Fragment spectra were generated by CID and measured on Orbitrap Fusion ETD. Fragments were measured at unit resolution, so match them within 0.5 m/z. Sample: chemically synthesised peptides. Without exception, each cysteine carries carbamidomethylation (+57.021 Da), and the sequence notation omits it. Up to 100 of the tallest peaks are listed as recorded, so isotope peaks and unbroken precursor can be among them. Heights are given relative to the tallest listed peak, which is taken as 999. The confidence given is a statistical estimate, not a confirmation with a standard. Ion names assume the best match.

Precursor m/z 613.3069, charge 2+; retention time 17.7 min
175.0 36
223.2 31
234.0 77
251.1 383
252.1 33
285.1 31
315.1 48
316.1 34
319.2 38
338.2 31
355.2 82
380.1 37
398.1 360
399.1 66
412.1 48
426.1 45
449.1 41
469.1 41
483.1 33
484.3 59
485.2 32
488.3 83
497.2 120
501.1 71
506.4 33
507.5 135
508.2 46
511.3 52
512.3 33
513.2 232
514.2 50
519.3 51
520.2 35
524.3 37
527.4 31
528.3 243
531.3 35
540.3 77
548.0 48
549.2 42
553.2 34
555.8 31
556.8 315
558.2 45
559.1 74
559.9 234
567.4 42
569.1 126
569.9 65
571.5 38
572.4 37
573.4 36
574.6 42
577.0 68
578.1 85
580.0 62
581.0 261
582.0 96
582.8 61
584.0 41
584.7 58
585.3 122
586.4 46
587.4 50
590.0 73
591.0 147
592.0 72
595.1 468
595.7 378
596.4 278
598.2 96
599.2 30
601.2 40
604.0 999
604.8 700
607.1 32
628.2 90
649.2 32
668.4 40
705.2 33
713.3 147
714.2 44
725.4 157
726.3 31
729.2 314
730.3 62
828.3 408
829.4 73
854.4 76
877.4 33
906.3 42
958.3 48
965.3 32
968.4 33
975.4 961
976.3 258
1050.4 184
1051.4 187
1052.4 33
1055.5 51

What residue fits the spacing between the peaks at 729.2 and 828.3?
A residue mass of 99.1, that of valine (V), matches the observed gap of 99.1.

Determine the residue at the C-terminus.
Residue: arginine (R).

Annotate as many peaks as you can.
175.0 y1 +R
426.1 y3 +NH
513.2 y4 +S
628.2 y5 +D
729.2 y6 +T
828.3 y7 +V
975.4 y8 +F
488.3 y8(2+)
556.8 y9(2+) +H
251.1 b2 +LH
398.1 b3 +F
497.2 b4 +V
598.2 b5 +T
713.3 b6 +D
1051.4 b9 +SNH
380.1 b3-H2O
223.2 a2
469.1 a4
604.0 prec-H2O(2+)
399.1 b3 isotope
514.2 y4 isotope
599.2 b5 isotope
714.2 b6 isotope
730.3 y6 isotope
829.4 y7 isotope
976.3 y8 isotope
1052.4 b9 isotope

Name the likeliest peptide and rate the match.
{"LHFVTDSNHR": 0.99}